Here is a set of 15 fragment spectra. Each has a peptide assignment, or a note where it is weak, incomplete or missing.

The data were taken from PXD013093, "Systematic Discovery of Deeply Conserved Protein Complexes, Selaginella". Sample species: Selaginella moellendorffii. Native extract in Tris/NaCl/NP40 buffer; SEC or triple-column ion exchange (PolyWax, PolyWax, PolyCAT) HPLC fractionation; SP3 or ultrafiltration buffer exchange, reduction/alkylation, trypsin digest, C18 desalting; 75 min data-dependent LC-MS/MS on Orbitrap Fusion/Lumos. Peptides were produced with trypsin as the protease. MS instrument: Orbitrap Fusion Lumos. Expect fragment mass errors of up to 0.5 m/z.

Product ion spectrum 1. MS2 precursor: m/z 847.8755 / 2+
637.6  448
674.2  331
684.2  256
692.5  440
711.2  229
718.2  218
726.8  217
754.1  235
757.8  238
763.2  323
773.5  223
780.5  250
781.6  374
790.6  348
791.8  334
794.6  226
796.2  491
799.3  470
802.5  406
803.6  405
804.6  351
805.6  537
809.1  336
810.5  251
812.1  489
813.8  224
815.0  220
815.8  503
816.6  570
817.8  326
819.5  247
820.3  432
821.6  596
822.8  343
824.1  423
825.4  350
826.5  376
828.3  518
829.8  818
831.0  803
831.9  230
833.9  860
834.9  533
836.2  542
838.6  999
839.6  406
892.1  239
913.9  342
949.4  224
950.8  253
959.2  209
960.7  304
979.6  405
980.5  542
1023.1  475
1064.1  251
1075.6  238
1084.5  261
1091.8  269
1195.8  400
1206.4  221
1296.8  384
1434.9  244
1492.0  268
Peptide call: VALDTSEMEDDDGIGK
Match confidence: 0.90
Precursor mass error: +0.7 ppm | Cleavages seen: 2 of 15
Fragment ions: {"838.6": "precursor-H2O 2+", "979.6": "y9", "1206.4": "b11"}

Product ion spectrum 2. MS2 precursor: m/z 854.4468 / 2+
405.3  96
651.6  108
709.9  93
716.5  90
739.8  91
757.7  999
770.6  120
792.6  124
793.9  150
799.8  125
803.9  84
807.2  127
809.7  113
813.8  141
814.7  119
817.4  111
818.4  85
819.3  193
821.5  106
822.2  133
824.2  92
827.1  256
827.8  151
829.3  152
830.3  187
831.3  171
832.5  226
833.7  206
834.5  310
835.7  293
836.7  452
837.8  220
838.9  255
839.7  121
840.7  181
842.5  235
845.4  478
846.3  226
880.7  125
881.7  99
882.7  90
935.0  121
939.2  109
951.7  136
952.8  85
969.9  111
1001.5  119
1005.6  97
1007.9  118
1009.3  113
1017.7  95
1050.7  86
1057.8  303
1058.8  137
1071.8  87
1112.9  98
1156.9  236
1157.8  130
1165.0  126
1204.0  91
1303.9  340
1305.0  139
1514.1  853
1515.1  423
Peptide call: GHPIFVNLNYGTTFK
Match confidence: 0.90
Precursor mass error: +0.6 ppm | Cleavages seen: 5 of 14
Fragment ions: {"757.7": "y13 2+", "1514.1": "y13", "845.4": "precursor-H2O 2+", "1515.1": "y13 iso1", "1303.9": "y11", "1057.8": "y9", "1156.9": "y10", "1305.0": "y11 iso1", "1058.8": "y9 iso1", "1157.8": "y10 iso1", "651.6": "b6", "405.3": "b4", "716.5": "y6"}

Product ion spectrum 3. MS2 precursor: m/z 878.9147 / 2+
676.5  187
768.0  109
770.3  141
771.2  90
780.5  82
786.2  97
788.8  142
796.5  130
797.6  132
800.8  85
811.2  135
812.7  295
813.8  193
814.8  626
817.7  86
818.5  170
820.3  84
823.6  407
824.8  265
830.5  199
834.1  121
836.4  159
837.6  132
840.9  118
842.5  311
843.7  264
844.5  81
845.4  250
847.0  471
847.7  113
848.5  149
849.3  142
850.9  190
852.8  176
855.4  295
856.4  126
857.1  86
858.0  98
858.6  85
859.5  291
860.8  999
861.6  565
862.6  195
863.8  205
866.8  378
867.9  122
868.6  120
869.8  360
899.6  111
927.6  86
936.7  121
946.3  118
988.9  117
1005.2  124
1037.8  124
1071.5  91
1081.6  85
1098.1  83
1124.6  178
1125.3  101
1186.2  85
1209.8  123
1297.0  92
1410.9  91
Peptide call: AM[Oxidation]QNGDSTLFQQTATK
Match confidence: 0.90
Precursor mass error: +2.9 ppm | Cleavages seen: 7 of 15
Fragment ions: {"823.6": "y7", "869.8": "precursor-H2O 2+", "824.8": "y7 iso1", "676.5": "y6", "1124.6": "y10", "1037.8": "y9", "1209.8": "b11", "936.7": "y8", "1410.9": "y13", "1081.6": "b10"}

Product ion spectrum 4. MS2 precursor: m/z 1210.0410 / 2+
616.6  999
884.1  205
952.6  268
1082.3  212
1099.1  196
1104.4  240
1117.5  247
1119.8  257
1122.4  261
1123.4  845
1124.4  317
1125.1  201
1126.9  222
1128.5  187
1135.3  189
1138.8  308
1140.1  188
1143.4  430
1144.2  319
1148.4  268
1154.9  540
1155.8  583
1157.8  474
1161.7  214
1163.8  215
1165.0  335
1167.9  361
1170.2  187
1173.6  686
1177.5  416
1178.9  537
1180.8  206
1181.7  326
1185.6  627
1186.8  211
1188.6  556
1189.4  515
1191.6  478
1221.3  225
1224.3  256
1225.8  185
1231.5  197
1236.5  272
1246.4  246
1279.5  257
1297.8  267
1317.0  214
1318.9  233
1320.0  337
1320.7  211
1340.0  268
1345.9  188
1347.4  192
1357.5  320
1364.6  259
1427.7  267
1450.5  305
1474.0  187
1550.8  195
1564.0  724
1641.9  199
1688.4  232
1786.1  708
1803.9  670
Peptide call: YAYSEEISDDGDEESIPLTASK
Match confidence: 0.90
Precursor mass error: +3.1 ppm | Cleavages seen: 4 of 21
Fragment ions: {"616.6": "y6", "1564.0": "y15", "1173.6": "b10", "1803.9": "b16", "1119.8": "y21-H2O 2+", "1345.9": "b12"}

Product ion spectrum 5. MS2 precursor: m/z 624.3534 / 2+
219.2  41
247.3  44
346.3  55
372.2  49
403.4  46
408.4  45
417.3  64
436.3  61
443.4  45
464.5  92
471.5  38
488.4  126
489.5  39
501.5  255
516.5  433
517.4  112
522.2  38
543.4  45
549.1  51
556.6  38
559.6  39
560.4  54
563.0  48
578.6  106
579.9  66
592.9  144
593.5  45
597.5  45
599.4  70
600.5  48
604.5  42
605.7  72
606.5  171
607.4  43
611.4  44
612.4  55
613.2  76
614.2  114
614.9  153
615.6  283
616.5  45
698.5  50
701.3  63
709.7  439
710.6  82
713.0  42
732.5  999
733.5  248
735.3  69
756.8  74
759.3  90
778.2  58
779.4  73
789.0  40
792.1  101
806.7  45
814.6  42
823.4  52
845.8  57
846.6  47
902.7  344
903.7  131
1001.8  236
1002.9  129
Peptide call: VFVGLPTSGGVSK
Match confidence: 0.90
Precursor mass error: +0.1 ppm | Cleavages seen: 4 of 12
Fragment ions: {"732.5": "y8", "516.5": "b5", "902.7": "y10", "615.6": "precursor-H2O 2+", "501.5": "y11 2+", "733.5": "y8 iso1", "1001.8": "y11", "903.7": "y10 iso1", "1002.9": "y11 iso1", "488.4": "a5", "517.4": "b5 iso1", "346.3": "b3", "403.4": "b4", "247.3": "b2", "219.2": "a2"}

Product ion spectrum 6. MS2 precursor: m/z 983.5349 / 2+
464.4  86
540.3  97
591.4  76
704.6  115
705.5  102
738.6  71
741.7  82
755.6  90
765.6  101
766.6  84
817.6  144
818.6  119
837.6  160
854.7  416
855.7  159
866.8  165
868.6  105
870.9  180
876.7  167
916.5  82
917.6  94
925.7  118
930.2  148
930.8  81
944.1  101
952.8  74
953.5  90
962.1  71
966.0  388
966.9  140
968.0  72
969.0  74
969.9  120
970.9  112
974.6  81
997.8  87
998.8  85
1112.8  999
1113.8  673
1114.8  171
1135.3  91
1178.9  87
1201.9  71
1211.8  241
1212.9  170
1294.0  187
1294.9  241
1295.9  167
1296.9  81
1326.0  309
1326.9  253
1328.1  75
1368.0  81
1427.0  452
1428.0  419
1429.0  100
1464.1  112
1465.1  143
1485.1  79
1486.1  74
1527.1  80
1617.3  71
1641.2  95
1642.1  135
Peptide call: ILVDVTNVDMTTTVLGFK
Match confidence: 0.99
Precursor mass error: +3.0 ppm | Cleavages seen: 9 of 17
Fragment ions: {"1112.8": "y10", "1113.8": "y10 iso1", "1427.0": "y13", "1428.0": "y13 iso1", "854.7": "b8", "1326.0": "y12", "1326.9": "y12 iso1", "1211.8": "y11", "870.9": "y16 2+", "1212.9": "y11 iso1", "866.8": "y8", "837.6": "b8-NH3", "855.7": "b8 iso1", "969.9": "b9", "765.6": "y7", "755.6": "b7", "997.8": "y9", "464.4": "y4", "974.6": "precursor-H2O 2+", "1485.1": "b14-H2O", "952.8": "b9-NH3", "1201.9": "b11", "738.6": "b7-NH3"}

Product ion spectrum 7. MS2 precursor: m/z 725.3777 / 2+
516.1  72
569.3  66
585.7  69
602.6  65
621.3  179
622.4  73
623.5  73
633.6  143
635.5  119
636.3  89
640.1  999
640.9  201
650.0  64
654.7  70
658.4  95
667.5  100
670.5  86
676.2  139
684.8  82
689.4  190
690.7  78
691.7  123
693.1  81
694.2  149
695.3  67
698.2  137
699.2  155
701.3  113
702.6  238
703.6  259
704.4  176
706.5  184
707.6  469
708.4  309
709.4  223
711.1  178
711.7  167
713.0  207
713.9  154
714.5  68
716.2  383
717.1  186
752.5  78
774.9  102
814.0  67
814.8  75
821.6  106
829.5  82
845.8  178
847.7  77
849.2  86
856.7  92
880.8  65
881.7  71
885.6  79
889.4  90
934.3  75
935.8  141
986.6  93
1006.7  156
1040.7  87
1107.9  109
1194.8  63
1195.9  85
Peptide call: GVVSTANNGGFASIR
Match confidence: 0.99
Precursor mass error: +2.5 ppm | Cleavages seen: 6 of 14
Fragment ions: {"707.6": "y7", "716.2": "precursor-H2O 2+", "1006.7": "y10", "935.8": "y9", "1107.9": "y11", "821.6": "y8", "986.6": "b11-H2O", "690.7": "y7-NH3", "1194.8": "y12"}

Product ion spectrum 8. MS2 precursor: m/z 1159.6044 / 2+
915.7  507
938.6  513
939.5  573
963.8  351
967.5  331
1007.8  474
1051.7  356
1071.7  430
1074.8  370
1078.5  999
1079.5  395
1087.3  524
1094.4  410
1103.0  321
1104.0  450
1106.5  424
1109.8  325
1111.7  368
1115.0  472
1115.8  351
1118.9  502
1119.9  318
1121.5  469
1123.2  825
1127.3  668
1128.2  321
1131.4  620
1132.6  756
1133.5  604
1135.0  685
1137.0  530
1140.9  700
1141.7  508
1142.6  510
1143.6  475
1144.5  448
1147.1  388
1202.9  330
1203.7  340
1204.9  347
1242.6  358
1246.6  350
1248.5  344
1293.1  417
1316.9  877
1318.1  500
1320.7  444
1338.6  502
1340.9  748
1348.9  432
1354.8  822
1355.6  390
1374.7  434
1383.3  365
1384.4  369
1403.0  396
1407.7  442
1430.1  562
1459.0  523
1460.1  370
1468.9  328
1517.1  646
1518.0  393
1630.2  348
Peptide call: STVASTAALSINSSLNAEALQNR
Match confidence: 0.90
Precursor mass error: +3.0 ppm | Cleavages seen: 7 of 22
Fragment ions: {"1316.9": "y12", "1517.1": "y14", "1430.1": "y13", "915.7": "y8", "1318.1": "y12 iso1", "1630.2": "y15", "1203.7": "b13", "1202.9": "y11"}

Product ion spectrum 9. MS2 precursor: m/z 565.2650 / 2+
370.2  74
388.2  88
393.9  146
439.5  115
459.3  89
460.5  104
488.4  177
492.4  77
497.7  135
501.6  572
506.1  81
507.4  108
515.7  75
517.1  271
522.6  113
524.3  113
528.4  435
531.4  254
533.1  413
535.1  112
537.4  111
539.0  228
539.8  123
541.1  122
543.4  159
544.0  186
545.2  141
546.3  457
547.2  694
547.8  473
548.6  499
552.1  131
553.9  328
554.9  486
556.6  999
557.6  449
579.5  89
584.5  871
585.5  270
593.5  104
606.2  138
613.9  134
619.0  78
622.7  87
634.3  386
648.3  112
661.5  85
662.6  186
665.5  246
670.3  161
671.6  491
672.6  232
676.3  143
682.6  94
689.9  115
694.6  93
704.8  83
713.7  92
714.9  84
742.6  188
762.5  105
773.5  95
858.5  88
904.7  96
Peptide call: GAGSDASPPQSR
Match confidence: 0.90
Precursor mass error: -0.5 ppm | Cleavages seen: 4 of 11
Fragment ions: {"556.6": "precursor-H2O 2+", "584.5": "y5", "501.6": "y10 2+", "671.6": "y6", "546.3": "b7", "585.5": "y5 iso1", "672.6": "y6 iso1", "742.6": "y7", "459.3": "b6", "388.2": "b5", "492.4": "y10-H2O 2+", "370.2": "b5-H2O"}

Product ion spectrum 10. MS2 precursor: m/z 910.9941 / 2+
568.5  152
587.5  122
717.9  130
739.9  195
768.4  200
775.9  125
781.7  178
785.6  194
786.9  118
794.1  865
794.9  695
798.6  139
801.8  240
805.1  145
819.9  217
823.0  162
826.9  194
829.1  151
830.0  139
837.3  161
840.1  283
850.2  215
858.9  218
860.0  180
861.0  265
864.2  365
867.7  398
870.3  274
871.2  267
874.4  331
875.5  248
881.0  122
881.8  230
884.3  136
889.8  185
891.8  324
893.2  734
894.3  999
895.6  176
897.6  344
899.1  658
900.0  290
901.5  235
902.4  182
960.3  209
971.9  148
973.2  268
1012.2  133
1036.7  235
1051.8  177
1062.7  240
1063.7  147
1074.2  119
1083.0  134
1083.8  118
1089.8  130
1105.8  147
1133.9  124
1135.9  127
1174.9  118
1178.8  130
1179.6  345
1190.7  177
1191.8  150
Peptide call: YAPEFLELVQTILER
Match confidence: 0.90
Precursor mass error: +0.9 ppm | Cleavages seen: 3 of 14
Fragment ions: {"794.1": "y13 2+", "1062.7": "b9", "1190.7": "b10", "1191.8": "b10 iso1", "1063.7": "b9 iso1"}

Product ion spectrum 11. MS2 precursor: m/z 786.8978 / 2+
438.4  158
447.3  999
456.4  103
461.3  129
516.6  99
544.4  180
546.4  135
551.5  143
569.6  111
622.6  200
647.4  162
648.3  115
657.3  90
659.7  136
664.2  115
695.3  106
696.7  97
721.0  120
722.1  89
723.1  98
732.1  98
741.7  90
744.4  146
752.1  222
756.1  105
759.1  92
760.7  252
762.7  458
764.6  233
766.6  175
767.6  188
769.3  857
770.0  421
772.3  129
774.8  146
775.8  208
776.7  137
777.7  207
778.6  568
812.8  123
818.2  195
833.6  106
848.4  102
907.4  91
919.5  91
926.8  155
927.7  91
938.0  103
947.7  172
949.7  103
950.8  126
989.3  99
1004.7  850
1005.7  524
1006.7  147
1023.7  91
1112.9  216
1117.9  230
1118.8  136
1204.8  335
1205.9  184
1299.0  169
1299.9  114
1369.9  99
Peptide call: ALALSLGNADGEGEAGK
Match confidence: 0.99
Precursor mass error: +1.2 ppm | Cleavages seen: 12 of 16
Fragment ions: {"1004.7": "y11", "1005.7": "y11 iso1", "762.7": "y8", "1204.8": "y13", "1117.9": "y12", "1112.9": "b12", "1205.9": "y13 iso1", "947.7": "y10", "1299.0": "b14", "647.4": "y7", "926.8": "b10", "1118.8": "y12 iso1", "659.7": "y14 2+", "461.3": "y5", "1299.9": "b14 iso1", "569.6": "b6", "833.6": "y9", "695.3": "y15 2+", "456.4": "b5", "1369.9": "b15", "927.7": "b10 iso1"}

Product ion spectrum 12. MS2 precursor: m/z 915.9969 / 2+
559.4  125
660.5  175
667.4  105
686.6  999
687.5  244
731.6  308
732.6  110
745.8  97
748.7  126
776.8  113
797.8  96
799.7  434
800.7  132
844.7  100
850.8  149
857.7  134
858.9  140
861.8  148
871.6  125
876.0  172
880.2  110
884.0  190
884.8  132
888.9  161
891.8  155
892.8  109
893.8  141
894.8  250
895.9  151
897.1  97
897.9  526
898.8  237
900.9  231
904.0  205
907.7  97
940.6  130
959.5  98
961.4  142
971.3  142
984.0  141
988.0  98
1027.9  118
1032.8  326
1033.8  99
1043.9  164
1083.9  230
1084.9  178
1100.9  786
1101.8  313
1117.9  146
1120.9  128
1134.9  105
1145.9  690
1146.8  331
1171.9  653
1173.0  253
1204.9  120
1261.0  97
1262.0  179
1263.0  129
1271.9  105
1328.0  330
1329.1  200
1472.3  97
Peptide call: WAM[Oxidation]VGVAGMLIPEVLTK
Match confidence: 0.90
Precursor mass error: +0.5 ppm | Cleavages seen: 6 of 16
Fragment ions: {"686.6": "y6", "1100.9": "y10", "1145.9": "b11", "1171.9": "y11", "799.7": "y7", "1146.8": "b11 iso1", "1328.0": "y13", "1032.8": "b10", "1101.8": "y10 iso1", "731.6": "b7", "1173.0": "y11 iso1", "687.5": "y6 iso1", "1329.1": "y13 iso1", "660.5": "b6", "1043.9": "y9", "1117.9": "a11", "800.7": "y7 iso1", "732.6": "b7 iso1", "1033.8": "b10 iso1"}

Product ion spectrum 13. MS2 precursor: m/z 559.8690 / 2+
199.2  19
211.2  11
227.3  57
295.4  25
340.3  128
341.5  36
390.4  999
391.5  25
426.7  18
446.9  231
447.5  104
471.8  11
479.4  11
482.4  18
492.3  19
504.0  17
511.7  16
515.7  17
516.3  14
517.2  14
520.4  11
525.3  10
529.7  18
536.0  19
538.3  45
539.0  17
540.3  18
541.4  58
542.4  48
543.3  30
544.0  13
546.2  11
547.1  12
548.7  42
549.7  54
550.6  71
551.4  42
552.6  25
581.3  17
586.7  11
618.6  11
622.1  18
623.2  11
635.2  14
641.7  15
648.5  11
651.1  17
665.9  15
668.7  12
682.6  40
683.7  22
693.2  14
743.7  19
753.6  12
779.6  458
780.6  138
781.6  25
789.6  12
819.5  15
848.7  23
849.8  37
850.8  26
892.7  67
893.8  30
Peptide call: LLLPPSPILR
Match confidence: 0.85
Close rivals: something unlisted, probability 0.15
Precursor mass error: +1.0 ppm | Cleavages seen: 3 of 9
Fragment ions: {"390.4": "y7 2+", "779.6": "y7", "446.9": "y8 2+", "780.6": "y7 iso1", "340.3": "b3", "892.7": "y8", "227.3": "b2", "682.6": "y6", "893.8": "y8 iso1", "683.7": "y6 iso1"}

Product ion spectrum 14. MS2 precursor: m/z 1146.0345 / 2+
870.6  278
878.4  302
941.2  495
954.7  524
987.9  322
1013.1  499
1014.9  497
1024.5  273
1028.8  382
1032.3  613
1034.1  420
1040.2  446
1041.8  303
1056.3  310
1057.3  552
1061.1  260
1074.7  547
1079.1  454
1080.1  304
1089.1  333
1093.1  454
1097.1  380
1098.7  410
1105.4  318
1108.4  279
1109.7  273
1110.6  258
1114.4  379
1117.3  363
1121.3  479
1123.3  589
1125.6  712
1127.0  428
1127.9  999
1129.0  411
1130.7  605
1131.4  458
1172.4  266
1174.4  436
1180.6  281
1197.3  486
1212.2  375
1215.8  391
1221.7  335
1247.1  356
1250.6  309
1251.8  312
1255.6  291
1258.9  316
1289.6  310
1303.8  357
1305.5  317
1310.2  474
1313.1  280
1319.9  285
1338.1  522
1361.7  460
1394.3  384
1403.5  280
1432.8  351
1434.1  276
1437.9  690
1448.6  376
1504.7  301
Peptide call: M[Oxidation]YMADIISVLALTM[Oxidation]SEEGER
Match confidence: 0.45
Close rivals: MYM[Oxidation]ADIISVLALTM[Oxidation]SEEGER, probability 0.10; something unlisted, probability 0.45
Localization is not certain.
Fragment ions (best match): {"1437.9": "y13", "954.7": "y8", "1251.8": "y11", "1319.9": "b12-H2O"}

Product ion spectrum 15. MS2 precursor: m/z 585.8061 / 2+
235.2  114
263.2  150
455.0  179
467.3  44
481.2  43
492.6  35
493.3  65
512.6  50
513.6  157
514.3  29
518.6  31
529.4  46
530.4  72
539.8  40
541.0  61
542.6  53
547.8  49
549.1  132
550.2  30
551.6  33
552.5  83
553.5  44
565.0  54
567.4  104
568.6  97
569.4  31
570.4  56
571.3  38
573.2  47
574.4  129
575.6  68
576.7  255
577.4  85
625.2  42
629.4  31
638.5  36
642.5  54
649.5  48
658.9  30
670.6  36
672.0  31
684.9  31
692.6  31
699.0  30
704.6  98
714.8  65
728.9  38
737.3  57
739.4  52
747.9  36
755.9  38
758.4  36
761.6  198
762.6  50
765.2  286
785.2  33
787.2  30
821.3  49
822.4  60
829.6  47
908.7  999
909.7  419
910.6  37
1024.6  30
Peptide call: YVFGIDDTLK
Match confidence: 0.90
Precursor mass error: +0.7 ppm | Cleavages seen: 4 of 9
Fragment ions: {"908.7": "y8", "909.7": "y8 iso1", "576.7": "precursor-H2O 2+", "761.6": "y7", "455.0": "y8 2+", "263.2": "b2", "574.4": "y5-NH3", "235.2": "a2", "704.6": "y6", "552.5": "a5", "762.6": "y7 iso1", "467.3": "b4", "1024.6": "b9"}